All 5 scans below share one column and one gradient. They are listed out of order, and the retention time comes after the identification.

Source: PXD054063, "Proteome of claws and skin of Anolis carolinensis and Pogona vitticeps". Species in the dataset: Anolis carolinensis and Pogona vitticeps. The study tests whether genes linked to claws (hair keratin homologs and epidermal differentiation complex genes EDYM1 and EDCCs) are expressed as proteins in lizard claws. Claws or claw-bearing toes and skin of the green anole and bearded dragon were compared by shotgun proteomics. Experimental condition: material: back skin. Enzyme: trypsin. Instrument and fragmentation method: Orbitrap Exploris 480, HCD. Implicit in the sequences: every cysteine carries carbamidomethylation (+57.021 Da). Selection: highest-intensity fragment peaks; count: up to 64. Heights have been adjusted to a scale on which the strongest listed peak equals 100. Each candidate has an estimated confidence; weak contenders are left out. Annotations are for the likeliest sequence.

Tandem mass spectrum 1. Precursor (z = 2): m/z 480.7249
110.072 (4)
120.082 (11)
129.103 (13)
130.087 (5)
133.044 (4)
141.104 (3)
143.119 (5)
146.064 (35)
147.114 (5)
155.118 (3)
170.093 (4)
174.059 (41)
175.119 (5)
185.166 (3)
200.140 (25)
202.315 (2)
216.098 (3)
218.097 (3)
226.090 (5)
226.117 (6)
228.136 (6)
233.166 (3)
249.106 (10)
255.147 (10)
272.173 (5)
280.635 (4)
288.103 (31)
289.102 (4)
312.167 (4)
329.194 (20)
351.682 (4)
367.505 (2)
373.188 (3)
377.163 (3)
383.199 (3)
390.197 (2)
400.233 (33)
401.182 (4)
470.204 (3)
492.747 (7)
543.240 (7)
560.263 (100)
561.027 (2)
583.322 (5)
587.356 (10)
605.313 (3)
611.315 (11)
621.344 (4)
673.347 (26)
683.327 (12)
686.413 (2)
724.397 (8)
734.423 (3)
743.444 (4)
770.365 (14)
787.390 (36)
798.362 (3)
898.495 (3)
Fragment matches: 175.119 -> y1; 272.173 -> y2; 329.194 -> y3; 400.233 -> y4; 560.263 -> y5; 280.635 -> y5++; 673.347 -> y6; 787.390 -> y7; 174.059 -> b1; 288.103 -> b2; 401.182 -> b3; 255.147 -> y2-NH3; 312.167 -> y3-NH3; 543.240 -> y5-NH3; 770.365 -> y7-NH3; 146.064 -> a1; 373.188 -> a3; 200.140 -> int(NI-CO); 228.136 -> int(NI); 133.044 -> imm C(cam)
Rank 1: [Acetyl]-MNICAGPR
Estimated confidence: 0.99
Other possibilities: none found
RT (min): 49.0

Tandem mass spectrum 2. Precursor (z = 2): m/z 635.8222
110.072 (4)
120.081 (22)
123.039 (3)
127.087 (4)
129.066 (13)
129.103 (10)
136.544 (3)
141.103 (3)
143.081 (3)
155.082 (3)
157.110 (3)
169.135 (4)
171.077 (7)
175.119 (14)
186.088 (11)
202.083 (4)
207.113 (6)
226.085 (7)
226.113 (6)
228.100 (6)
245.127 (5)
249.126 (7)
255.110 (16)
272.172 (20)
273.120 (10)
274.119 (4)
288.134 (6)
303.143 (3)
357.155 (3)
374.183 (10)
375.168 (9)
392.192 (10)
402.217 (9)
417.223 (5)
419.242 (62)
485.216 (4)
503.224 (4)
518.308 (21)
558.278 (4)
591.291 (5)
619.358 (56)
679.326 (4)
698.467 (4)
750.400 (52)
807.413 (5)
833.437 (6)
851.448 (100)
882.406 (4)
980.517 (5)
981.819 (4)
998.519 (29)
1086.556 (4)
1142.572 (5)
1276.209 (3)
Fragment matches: 175.119 -> y1; 419.242 -> y3; 518.308 -> y4; 619.358 -> y5; 750.400 -> y6; 851.448 -> y7; 998.519 -> y8; 1142.572 -> y10; 129.066 -> b2; 186.088 -> b3; 273.120 -> b4; 157.110 -> y1-H2O; 402.217 -> y3-NH3; 833.437 -> y7-H2O; 417.223 -> y7-H2O++; 591.291 -> y11-H2O++; 255.110 -> b4-H2O; 503.224 -> b6-H2O; 245.127 -> a4; 202.083 -> int(GGS); 249.126 -> int(FT); 120.081 -> imm F
Rank 1: AGGSFTMTVPFR
Estimated confidence: 0.99
Other possibilities: none found
RT (min): 75.3

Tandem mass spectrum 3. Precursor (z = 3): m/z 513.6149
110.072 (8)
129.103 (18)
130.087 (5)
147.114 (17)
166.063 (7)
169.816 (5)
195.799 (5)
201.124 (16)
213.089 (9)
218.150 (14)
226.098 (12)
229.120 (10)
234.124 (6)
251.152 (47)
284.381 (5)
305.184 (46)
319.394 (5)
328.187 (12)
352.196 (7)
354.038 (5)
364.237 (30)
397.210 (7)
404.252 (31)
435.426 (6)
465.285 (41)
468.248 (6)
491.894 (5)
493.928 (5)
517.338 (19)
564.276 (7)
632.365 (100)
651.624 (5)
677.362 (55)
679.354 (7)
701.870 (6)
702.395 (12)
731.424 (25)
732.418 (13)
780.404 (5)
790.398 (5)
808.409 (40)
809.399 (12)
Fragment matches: 147.114 -> y1; 218.150 -> y2; 305.184 -> y3; 404.252 -> y4; 517.338 -> y5; 632.365 -> y6; 251.152 -> b2; 364.237 -> b3; 465.285 -> b4; 677.362 -> b6; 808.409 -> b7; 129.103 -> y1-H2O; 130.087 -> y1-NH3; 201.124 -> y2-NH3; 790.398 -> b7-H2O; 213.089 -> int(PD); 229.120 -> int(DI); 328.187 -> int(VDI); 110.072 -> imm H
Rank 1: IHITPDMVDIVSAK
Estimated confidence: 0.99
Other possibilities: none found
RT (min): 71.9

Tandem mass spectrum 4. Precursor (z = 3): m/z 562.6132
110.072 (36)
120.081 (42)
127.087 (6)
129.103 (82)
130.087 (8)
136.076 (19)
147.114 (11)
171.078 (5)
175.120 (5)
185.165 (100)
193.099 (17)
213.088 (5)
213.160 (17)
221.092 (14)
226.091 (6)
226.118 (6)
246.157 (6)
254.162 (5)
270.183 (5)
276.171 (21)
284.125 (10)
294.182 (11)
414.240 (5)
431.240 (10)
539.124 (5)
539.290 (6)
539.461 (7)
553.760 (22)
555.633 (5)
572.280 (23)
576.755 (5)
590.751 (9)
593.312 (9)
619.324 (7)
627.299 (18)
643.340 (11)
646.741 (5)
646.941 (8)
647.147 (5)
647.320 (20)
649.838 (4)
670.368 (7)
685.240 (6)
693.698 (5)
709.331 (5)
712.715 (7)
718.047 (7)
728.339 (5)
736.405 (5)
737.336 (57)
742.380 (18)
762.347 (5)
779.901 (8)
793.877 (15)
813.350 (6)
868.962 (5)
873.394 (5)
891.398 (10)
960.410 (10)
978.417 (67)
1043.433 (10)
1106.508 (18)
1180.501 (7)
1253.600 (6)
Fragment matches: 147.114 -> y1; 294.182 -> y2; 431.240 -> y3; 647.320 -> y5; 762.347 -> y6; 891.398 -> y7; 978.417 -> y8; 1106.508 -> y9; 553.760 -> y9++; 1253.600 -> y10; 627.299 -> y10++; 737.336 -> y12++; 793.877 -> y13++; 213.160 -> b2; 270.183 -> b3; 129.103 -> y1-H2O; 130.087 -> y1-NH3; 276.171 -> y2-H2O; 960.410 -> y8-H2O; 728.339 -> y12-H2O++; 185.165 -> a2; 193.099 -> int(GY-CO); 221.092 -> int(GY); 110.072 -> imm H; 120.081 -> imm F; 136.076 -> imm Y
Rank 1: VIGYFKSEDSEHFK
Estimated confidence: 0.99
Other possibilities: none found
RT (min): 39.6

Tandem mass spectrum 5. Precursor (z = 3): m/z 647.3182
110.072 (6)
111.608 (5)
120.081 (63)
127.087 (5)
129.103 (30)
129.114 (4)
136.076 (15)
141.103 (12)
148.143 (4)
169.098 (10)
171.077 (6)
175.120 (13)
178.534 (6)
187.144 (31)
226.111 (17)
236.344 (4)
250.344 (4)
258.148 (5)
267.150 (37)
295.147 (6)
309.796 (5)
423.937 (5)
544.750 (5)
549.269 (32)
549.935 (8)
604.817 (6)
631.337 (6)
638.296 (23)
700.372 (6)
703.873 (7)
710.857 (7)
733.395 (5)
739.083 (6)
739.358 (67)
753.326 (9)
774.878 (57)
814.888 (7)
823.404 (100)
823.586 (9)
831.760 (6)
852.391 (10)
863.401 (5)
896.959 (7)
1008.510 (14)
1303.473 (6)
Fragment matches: 175.120 -> y1; 638.296 -> y5; 753.326 -> y6; 852.391 -> y7; 604.817 -> y10++; 710.857 -> y12++; 739.358 -> y13++; 774.878 -> y14++; 823.404 -> y15++; 549.269 -> y15+++; 295.147 -> b2; 814.888 -> y15-NH3++; 267.150 -> a2; 141.103 -> int(PA-CO); 169.098 -> int(PA); 120.081 -> imm F; 129.114 -> imm R; 136.076 -> imm Y
Rank 1: FFPAGPDRTVVDYNGER
Estimated confidence: 0.99
Other possibilities: none found
RT (min): 54.1